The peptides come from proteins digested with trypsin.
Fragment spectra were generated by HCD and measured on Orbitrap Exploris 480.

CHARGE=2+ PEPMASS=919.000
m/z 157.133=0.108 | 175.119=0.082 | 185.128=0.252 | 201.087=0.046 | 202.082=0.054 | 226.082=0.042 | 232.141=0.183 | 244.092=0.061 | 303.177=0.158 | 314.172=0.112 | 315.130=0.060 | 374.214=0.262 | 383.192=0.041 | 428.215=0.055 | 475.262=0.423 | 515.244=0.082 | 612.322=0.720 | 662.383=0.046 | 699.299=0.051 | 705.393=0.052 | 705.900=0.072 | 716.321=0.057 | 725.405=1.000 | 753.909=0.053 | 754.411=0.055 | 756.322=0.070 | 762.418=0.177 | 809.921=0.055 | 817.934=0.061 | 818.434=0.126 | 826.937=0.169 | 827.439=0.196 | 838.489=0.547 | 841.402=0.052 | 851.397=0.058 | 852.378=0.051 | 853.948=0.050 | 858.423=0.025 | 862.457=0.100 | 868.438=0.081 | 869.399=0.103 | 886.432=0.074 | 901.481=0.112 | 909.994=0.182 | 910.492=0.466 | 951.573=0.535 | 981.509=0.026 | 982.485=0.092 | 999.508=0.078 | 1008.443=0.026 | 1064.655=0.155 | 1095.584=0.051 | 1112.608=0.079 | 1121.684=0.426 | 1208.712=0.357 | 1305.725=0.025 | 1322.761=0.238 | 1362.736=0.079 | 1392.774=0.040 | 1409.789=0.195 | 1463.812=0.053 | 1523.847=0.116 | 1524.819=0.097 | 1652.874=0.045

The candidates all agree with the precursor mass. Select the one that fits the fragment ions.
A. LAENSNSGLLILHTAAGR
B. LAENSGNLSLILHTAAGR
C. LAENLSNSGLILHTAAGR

Answer: A, LAENSNSGLLILHTAAGR.

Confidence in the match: 99%
Fragment matches: 157.13 [a2+]; 175.12 [y1+]; 185.13 [b2+]; 201.09 [int AE]; 202.08 [int NS]; 226.08 [int EN-H2O]; 232.14 [y2+]; 244.09 [int EN]; 303.18 [y3+]; 314.17 [b3+]; 315.13 [int AEN]; 374.21 [y4+]; 428.22 [b4+]; 475.26 [y5+]; 515.24 [b5+]; 612.32 [y6+]; 699.30 [b7-NH3+]; 705.39 [y14++]; 705.90 [y14++ isotope]; 716.32 [b7+]; 725.41 [y7+]; 753.91 [y15-NH3++]; 754.41 [y15-NH3++ isotope]; 756.32 [b8-NH3+]; 762.42 [y15++]; 817.93 [y16-H2O++]; 818.43 [y16-NH3++]; 826.94 [y16++]; 827.44 [y16++ isotope]; 838.49 [y8+]; 853.95 [y17-NH3++]; 862.46 [y17++]; 869.40 [b9-NH3+]; 886.43 [b9+]; 909.99 [precursor-H2O++]; 910.49 [precursor-NH3++]; 951.57 [y9+]; 981.51 [b10-H2O+]; 982.49 [b10-NH3+]; 999.51 [b10+]; 1064.66 [y10+]; 1112.61 [b11+]; 1121.68 [y11+]; 1208.71 [y12+]; 1305.73 [y13-NH3+]; 1322.76 [y13+]; 1362.74 [b13+]; 1392.77 [y14-NH3+]; 1409.79 [y14+]; 1652.87 [y16+]